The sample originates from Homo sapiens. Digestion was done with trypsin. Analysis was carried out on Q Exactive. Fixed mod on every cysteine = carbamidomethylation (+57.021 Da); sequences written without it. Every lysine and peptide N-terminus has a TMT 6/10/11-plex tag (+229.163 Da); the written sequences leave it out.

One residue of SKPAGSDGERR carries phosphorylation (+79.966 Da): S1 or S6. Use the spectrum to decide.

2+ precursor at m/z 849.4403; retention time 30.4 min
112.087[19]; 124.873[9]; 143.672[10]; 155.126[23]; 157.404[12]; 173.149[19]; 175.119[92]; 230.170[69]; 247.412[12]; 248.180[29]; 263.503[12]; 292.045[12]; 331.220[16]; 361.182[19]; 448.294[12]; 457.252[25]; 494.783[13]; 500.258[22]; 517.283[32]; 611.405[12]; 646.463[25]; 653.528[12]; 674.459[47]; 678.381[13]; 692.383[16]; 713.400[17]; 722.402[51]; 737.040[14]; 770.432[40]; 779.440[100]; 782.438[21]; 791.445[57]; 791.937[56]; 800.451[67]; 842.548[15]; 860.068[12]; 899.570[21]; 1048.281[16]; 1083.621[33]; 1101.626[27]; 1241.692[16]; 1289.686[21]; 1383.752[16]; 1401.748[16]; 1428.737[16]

With the modification on S6 there is a fit to b2 at 674.459, b4 at 842.548 and b5 at 899.570; with it on S1 there is not. The modified site is S6, giving SKPAGS[Phospho]DGERR.

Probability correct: 0.99
Labelled peaks: 175.12 [y1 +R], 331.22 [y2 +R], 517.28 [y4 +GE], 674.46 [b2 +SK], 842.55 [b4 +PA], 899.57 [b5 +G], 500.26 [y4-NH3], 1083.62 [b7-H3PO4], 713.40 [b10-H3PO4++], 646.46 [a2], 800.45 [parent-H3PO4++], 112.09 [imm R-NH3], 230.17 [whole tag]